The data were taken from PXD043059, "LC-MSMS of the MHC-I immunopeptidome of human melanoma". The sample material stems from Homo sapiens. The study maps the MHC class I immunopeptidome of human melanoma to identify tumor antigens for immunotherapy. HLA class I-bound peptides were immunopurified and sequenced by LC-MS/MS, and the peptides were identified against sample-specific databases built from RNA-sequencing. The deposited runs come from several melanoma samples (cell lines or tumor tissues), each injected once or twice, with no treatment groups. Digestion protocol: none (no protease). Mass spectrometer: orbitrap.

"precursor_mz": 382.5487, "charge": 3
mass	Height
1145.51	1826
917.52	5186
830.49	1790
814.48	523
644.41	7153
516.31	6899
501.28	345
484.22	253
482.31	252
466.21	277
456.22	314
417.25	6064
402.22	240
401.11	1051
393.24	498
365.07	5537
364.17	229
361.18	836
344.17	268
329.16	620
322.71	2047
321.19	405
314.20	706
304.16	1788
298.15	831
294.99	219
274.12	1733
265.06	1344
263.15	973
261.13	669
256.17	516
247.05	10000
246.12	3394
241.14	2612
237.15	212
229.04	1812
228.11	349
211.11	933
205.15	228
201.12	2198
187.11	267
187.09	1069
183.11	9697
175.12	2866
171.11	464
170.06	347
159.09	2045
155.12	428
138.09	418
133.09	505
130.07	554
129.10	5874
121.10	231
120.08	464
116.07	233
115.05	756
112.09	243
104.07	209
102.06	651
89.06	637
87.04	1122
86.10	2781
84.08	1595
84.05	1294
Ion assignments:
y1 +R: 175.12
y2 +E: 304.16
y3 +L: 417.25
y4 +V: 516.31
y5 +K: 644.41
y5^2: 322.71
y6 +W: 830.49
y7 +S: 917.52
y5-NH3^2: 314.20
b2-H2O: 211.11
b4-H2O: 484.22
a1: 102.06
a2: 201.12
int. VS: 187.11
int. SW-CO: 246.12
int. SW: 274.12
int. SWK: 402.22
int. VSWK: 501.28
Imm-E-H2O: 84.05
Imm-K-NH3: 84.08
Imm-L/I: 86.10
Imm-R-NH3: 112.09
Imm-W: 159.09
Top hit: EVSWKVLER
Confidence: 99%
Other possibilities: none
Modified residues: none; Chemical formula: C52H84N14O15; Mass error: +0.2 ppm; Intensity explained: 49%; Bonds covered: 7 of 8; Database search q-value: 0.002; Protein: Phosphorylase b kinase regulatory subunit beta (PHKB, Q93100); Observed mass: 1144.624 Da